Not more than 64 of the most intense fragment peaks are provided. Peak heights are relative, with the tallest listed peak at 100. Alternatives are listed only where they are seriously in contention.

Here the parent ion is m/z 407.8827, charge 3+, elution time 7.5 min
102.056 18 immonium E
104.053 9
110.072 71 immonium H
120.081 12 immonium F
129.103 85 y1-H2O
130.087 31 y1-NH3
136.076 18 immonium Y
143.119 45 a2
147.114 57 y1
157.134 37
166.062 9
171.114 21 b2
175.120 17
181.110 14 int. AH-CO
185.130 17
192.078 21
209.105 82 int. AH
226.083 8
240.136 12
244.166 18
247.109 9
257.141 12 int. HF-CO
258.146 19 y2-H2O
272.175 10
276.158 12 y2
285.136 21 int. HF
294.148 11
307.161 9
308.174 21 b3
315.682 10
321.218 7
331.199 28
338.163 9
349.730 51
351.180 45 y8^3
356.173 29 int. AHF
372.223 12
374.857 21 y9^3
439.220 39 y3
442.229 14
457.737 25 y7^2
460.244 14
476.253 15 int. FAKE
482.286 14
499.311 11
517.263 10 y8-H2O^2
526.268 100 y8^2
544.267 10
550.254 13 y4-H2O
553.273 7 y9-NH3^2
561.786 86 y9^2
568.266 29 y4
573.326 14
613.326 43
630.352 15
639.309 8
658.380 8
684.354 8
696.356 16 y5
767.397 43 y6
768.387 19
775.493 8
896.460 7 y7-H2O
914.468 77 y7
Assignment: VAHFAKEYEK (near certain)
Chemical formula: C57H84N14O16 | Calculated mass: 1220.6190 Da | Precursor error: +6.0 ppm | Intensity explained: 69% | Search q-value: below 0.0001 | Source protein: Threonine synthase (thrC, A0A4P6I2E1)

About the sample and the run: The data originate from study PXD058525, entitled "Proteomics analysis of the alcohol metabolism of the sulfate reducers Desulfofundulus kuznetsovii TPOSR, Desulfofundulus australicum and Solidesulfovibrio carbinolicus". Sample details: material: cells; genotype: wild type; treatment: electron donor: ethanol; dose: 20 mM; medium: sulfate basal medium with cobalt and vitamin B12; time: mid-exponential phase. Proteolysis was carried out with trypsin. Fragmentation: HCD; instrument: Orbitrap Exploris 480.